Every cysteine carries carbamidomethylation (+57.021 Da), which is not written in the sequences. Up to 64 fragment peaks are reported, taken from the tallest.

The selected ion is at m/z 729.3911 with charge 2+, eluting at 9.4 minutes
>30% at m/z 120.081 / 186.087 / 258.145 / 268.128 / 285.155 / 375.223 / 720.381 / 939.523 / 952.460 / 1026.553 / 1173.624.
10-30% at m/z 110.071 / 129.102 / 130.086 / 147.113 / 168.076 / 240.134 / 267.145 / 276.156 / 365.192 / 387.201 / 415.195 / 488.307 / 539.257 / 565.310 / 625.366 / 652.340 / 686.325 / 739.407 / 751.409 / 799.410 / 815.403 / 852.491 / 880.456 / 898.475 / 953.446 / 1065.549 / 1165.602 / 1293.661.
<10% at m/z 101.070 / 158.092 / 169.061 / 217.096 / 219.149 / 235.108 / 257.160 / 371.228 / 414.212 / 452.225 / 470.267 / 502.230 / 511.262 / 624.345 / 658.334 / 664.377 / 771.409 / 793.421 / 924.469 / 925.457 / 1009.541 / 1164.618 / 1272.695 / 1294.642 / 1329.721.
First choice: QGVFSSLNHIVEK
Confidence: 99%
Other contenders: nothing close
PTMs: none
Calculated mass: 1456.7674 Da
Matched intensity: 81%
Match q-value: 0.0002
Order not shown by the fragments: none
Peak assignments: 1173.624 y10, 1026.553 y9, 285.155 b3, 120.081 immonium F, 952.460 b9-18, 720.381 prec-18(2+), 186.087 b2, 939.523 y8, 375.223 y3, 258.145 y2-18, 268.128 b3-17, 739.407 y6, 276.156 y2, 147.113 y1, 953.446 b9-17, 852.491 y7, 1065.549 b10-18, 168.076 b2-18, 625.366 y5, 815.403 b8-18, 129.102 y1-18, 267.145 b3-18, 1165.602 b11-17, 110.071 immonium H, 488.307 y4, 365.192 int(LNH), 415.195 b4-17, 130.086 y1-17, 1293.661 b12-18, 169.061 b2-17, 1272.695 y11, 158.092 a2, 1164.618 b11-18, 235.108 int(FS), 101.070 a1, 257.160 a3, 502.230 b5-17, 1329.721 y12, 470.267 y8(2+), 414.212 b4-18, 217.096 int(FS-18), 452.225 int(SLNH), 1294.642 b12-17

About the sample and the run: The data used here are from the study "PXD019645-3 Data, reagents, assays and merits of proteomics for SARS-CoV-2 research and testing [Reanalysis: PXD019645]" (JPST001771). Conditions of this sample: material: cells. enzyme=trypsin. The instrument in this experiment was Orbitrap Fusion Lumos.